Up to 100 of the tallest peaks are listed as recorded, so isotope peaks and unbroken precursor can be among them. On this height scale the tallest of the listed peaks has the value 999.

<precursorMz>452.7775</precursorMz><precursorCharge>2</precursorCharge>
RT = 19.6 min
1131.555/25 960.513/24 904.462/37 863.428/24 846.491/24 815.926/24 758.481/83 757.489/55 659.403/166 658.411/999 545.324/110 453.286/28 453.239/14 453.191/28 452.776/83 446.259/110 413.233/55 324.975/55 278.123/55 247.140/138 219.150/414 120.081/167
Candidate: FVIVEAVK (prob. 0.98)
Modifications: none
Monoisotopic mass: 903.5430 Da
Matched intensity: 76%
Backbone bonds with an ion: 4 of 7
Order taken from the database: E5-K8
Fragment ions:
ion	m/z
y_6	658.411
a_2	219.150
imm(F)	120.081
b_2	247.140
y_4	446.259
y_5	545.324
p 2+	452.776
y_7	757.489

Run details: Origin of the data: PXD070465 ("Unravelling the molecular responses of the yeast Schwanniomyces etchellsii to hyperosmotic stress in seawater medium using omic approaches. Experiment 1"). The sample: organism: Schwanniomyces etchellsii; strain: CECT 11406; material: yeast cells. Digestion was done with trypsin. Run on TripleTOF 6600+.